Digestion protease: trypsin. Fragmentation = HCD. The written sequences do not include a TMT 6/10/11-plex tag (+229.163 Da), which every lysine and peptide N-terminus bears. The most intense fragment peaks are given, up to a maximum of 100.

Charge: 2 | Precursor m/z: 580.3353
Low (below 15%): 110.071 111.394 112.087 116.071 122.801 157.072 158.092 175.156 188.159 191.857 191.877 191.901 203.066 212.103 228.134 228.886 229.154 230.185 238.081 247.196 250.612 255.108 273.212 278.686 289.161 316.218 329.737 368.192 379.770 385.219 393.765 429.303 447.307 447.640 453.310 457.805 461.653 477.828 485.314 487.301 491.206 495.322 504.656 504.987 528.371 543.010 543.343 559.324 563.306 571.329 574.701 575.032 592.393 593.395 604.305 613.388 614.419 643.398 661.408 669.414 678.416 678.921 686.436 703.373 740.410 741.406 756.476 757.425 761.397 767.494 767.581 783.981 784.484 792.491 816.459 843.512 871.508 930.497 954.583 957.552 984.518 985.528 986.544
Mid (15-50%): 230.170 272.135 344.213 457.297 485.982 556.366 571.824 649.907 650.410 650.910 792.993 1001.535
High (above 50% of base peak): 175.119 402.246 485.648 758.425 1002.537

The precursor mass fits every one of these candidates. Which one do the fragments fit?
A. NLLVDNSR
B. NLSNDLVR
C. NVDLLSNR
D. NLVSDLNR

(D)
b and y ions matched in the spectrum: 6 for A, 5 for B, 6 for C and 12 for D.

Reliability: 99%
Assigned peaks: b5 = 758.425, y3 = 402.246, y1 = 175.119, whole tag = 230.170, precursor-NH3++ = 571.824, b2 = 457.297, b3 = 556.366, b1 = 344.213, y2-NH3 = 272.135, y6 = 703.373, y7 = 816.459, b6 = 871.508, y5 = 604.305, precursor-H2O++ = 571.329, b4 = 643.398, y1-NH3 = 158.092, R-NH3 immonium = 112.087, a1 = 316.218, y3-NH3 = 385.219, a2 = 429.303, b5-NH3 = 741.406, b5-H2O = 740.410, y2 = 289.161, a3 = 528.371, a6 = 843.512, int. LN = 228.134, int. SD = 203.066